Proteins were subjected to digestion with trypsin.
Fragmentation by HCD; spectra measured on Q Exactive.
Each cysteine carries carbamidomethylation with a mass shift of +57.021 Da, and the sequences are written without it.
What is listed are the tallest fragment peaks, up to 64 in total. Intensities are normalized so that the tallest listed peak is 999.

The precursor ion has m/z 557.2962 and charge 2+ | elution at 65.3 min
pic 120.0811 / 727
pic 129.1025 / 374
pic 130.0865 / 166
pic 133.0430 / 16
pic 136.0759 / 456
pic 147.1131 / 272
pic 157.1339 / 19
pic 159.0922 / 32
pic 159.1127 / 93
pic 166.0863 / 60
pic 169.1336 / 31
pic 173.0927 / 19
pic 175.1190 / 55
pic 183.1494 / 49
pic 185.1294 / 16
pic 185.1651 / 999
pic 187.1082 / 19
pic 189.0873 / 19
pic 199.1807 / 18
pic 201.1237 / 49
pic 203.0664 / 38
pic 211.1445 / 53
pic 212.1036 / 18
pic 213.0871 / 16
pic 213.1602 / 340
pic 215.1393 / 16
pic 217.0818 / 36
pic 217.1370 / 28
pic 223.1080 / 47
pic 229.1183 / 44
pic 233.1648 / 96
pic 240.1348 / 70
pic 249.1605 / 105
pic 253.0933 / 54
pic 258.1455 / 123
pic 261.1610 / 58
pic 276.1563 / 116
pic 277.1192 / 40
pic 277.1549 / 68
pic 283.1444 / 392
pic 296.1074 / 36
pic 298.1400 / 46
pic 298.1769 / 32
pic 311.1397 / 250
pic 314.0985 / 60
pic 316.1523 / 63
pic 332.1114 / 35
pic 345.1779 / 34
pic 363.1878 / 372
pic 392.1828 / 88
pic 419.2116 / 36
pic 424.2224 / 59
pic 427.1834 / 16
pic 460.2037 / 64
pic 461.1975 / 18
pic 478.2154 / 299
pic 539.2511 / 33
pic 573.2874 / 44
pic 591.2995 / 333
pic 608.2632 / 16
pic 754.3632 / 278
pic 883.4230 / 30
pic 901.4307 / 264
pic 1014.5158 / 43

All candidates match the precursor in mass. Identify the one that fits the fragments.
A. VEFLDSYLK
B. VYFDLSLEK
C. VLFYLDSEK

(C)
Matched b and y ions stand at 3 for A, 3 for B and 9 for C.

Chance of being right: 99%
Assigned peaks:
m/z 120.08: Imm-F
m/z 129.10: y1-18
m/z 130.09: y1-17
m/z 136.08: Imm-Y
m/z 147.11: y1
m/z 185.17: a2
m/z 189.09: internal SE-28
m/z 201.12: internal LD-28
m/z 203.07: internal DS
m/z 213.16: b2
m/z 217.08: internal SE
m/z 229.12: internal LD
m/z 233.16: internal LF-28
m/z 249.16: internal YL-28
m/z 258.15: y2-18
m/z 261.16: internal LF
m/z 276.16: y2
m/z 277.15: internal YL
m/z 283.14: internal FY-28
m/z 298.14: internal LDS-18
m/z 311.14: internal FY
m/z 314.10: internal DSE-18
m/z 316.15: internal LDS
m/z 332.11: internal DSE
m/z 345.18: y3-18
m/z 363.19: y3
m/z 392.18: internal YLD
m/z 424.22: internal LFY
m/z 460.20: y4-18
m/z 478.22: y4
m/z 539.25: internal FYLD
m/z 573.29: y5-18
m/z 591.30: y5
m/z 754.36: y6
m/z 883.42: y7-18
m/z 901.43: y7
m/z 1014.52: y8